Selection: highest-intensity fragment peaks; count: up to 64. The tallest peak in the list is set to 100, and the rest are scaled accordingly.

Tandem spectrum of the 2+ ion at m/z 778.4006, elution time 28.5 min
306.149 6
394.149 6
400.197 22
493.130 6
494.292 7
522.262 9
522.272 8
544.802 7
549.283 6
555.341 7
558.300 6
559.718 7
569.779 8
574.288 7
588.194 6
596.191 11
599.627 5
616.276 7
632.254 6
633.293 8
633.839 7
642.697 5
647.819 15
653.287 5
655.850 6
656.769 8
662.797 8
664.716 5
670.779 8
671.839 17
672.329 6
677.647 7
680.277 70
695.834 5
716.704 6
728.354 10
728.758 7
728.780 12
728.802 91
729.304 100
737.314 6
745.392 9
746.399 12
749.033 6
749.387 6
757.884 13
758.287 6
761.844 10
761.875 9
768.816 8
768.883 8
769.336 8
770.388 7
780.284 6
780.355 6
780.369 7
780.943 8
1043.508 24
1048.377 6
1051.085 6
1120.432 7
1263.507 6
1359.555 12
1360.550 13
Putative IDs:
- NVWIPM(+15.99)KPYYTK 90%
Mods: oxidation on M6; Chemical formula: C75H110N16O18S; Intensity explained: 12%; Bonds covered: 4 of 11; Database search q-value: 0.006; Measured neutral mass: 1554.787 Da; Order not fixed by the main ion series: N1-V2, P5-P8, Y9-K12
What each peak is: y4 574.288, y8 1043.508, y8²⁺ 522.262, y10²⁺ 671.839, b3 400.197, p-CH4SO²⁺ 746.399

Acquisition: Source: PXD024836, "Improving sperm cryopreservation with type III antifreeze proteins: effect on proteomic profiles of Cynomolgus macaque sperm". Sample details: organism: Macaca fascicularis; material: sperm. Protein cleavage by trypsin. Instrument of acquisition: timsTOF Pro.